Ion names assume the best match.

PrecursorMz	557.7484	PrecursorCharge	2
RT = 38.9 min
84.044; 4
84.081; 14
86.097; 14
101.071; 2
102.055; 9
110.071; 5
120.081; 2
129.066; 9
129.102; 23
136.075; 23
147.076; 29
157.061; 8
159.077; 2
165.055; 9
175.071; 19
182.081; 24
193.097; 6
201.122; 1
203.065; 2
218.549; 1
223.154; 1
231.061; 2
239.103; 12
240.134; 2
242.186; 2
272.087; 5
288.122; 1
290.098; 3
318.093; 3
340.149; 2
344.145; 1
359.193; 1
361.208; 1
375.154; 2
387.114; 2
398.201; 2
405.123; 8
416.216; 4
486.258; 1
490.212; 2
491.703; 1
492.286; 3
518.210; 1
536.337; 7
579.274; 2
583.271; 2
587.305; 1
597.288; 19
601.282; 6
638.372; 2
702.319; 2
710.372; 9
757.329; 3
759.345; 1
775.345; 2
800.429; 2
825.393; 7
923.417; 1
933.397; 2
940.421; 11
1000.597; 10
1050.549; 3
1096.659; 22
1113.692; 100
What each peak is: 84.044 is immonium E-H2O, 84.081 is immonium K-NH3, 86.097 is immonium L/I, 102.055 is immonium E, 136.075 is immonium Y, 147.076 is a_2, 157.061 is b_2-H2O, 159.077 is internal TG, 175.071 is b_2, 182.081 is y_1, 203.065 is internal SD, 231.061 is internal DD, 239.103 is y_2, 242.186 is internal IK, 272.087 is b_3-H2O, 290.098 is b_3, 318.093 is internal SDD, 340.149 is y_3, 344.145 is internal DDI, 359.193 is internal KET, 387.114 is b_4-H2O, 405.123 is b_4, 416.216 is internal KETG, 486.258 is internal DIKE, 490.212 is a_5, 518.210 is b_5, 579.274 is y_5-H2O, 597.288 is y_5, 710.372 is y_6, 757.329 is b_7-H2O, 775.345 is b_7, 825.393 is y_7, 940.421 is y_8
What it could be:
* SSDDIKETGY - 99%
Modified residues: none | Theoretical neutral mass: 1113.4826 Da | Error: -0.3 ppm | Share of listed intensity explained: 52% | Bond coverage: 7 of 9 | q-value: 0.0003 | Measured neutral mass: 1113.482 Da

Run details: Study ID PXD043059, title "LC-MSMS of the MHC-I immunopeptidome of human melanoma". The sample was prepared from Homo sapiens. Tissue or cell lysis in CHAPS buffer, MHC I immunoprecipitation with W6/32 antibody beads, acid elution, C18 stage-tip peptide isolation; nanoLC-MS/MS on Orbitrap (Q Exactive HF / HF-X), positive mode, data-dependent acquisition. Sample conditions: extract: MHC class I immunoprecipitated peptides. No digest: the peptides were measured without adding a protease.